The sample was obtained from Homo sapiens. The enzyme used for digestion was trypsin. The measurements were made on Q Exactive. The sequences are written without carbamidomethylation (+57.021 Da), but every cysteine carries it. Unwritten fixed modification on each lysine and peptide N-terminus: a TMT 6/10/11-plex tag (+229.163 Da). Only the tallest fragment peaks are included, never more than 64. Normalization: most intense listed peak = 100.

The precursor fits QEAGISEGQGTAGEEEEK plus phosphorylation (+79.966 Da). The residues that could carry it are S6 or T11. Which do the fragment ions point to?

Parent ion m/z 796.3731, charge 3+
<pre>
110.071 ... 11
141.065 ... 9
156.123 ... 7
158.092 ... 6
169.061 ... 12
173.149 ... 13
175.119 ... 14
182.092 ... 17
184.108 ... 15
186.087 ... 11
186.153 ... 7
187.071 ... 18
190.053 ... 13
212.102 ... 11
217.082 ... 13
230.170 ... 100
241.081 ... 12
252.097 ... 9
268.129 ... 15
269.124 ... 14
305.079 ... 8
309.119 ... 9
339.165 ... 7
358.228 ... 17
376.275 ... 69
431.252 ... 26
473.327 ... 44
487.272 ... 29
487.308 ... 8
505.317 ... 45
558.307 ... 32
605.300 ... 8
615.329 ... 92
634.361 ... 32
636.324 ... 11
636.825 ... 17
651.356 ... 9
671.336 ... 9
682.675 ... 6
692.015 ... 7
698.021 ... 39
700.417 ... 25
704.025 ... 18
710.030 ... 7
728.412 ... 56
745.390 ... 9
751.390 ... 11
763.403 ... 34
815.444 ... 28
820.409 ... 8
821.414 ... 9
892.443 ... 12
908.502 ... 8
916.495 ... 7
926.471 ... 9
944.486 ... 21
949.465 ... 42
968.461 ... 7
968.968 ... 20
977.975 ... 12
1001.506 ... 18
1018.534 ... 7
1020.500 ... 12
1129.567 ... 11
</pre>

Agreement with b6 at 815.444, b7 at 944.486 and b8 at 1001.506 is found for T11 but not for S6. Answer: T11 (QEAGISEGQGT[+79.9663]AGEEEEK).

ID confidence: confident
Labelled peaks: 230.170 [tag ion], 615.329 [b4], 376.275 [y1], 728.412 [b5], 505.317 [y2], 949.465 [y6], 763.403 [y4], 634.361 [y3], 558.307 [b3], 487.272 [b2], 815.444 [b6], 700.417 [a5], 944.486 [b7], 187.071 [internal EG], 1001.506 [b8], 358.228 [b1], 217.082 [internal SE], 169.061 [internal EG-H2O], 1020.500 [y7], 892.443 [y5], 186.087 [internal GQ], 1129.567 [b9], 926.471 [b7-H2O], 745.390 [y4-H2O], 487.308 [y2-H2O], 916.495 [a7], 158.092 [internal GQ-CO]